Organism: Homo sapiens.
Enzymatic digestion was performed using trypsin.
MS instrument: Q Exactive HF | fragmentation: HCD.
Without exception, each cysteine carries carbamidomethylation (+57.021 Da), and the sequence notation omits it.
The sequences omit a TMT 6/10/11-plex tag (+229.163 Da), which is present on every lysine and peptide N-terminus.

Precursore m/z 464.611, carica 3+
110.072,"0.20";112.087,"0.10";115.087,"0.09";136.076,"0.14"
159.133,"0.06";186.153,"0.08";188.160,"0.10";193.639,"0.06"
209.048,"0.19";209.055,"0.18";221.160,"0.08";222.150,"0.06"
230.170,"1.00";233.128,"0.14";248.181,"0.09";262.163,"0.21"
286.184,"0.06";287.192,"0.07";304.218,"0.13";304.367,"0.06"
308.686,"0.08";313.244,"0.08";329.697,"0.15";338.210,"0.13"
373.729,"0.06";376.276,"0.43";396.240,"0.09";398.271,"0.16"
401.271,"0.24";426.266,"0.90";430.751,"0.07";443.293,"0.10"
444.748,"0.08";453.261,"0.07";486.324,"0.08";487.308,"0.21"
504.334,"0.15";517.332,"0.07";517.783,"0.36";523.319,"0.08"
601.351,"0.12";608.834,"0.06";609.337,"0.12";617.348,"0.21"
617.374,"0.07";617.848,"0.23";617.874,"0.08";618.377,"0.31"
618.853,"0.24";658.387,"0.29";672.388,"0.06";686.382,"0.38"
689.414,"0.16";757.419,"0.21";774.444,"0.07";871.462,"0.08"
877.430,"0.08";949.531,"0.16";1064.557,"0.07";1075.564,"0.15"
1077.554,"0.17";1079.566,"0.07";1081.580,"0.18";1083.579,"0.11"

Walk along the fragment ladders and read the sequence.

The precursor at m/z 464.611 with charge 3+ has a neutral mass of 1390.811 Da.

y-ion ladder, read starting at the C-terminus, from H2O plus a proton (19.018):
y1 376.276: +357.258 = K(+229.16)
y2 504.334: +128.058 = Q
y3 618.377: +114.043 = N
y4 689.414: +71.037 = A
y6 949.531: +260.117 = a gap (could be L/I + M(+15.99), or P + Y, in either order)
What remains between the final y ion and the whole peptide (MH+)? 442.29 = a gap (could be G + R, or N + V, after taking off the terminal +229.16, in either order)

Starting from a proton (1.007), the b series reads from the N-terminus:
b1 287.192: +286.185 = G with the terminal +229.16
b2 443.293: +156.101 = R
b(n) 774.444: +331.151 = a gap, left open
From the final b ion to the whole peptide (MH+ minus water): 599.36 = a gap, left open

What the steps support is GR<gap 260.117>ANQK; they leave the rest open.

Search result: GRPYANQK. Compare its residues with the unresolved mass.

- PY: calculated 260.116, observed 260.117
The peptide's calculated mass is 1390.809 Da.

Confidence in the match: near certain
Identified fragments: 376.276 [y(1)], 504.334 [y(2)], 618.377 [y(3)], 689.414 [y(4)], 949.531 [y(6)], 287.192 [b(1)], 443.293 [b(2)], 222.150 [b(2)++], 774.444 [b(5)], 444.748 [b(6)++], 486.324 [y(2)-H2O], 487.308 [y(2)-NH3], 601.351 [y(3)-NH3], 672.388 [y(4)-NH3], 426.266 [b(2)-NH3], 523.319 [b(3)-NH3], 262.163 [b(3)-NH3++], 686.382 [b(4)-NH3], 757.419 [b(5)-NH3], 871.462 [b(6)-NH3], 112.087 [R-NH3 immonium], 136.076 [Y immonium], 230.170 [intact tag]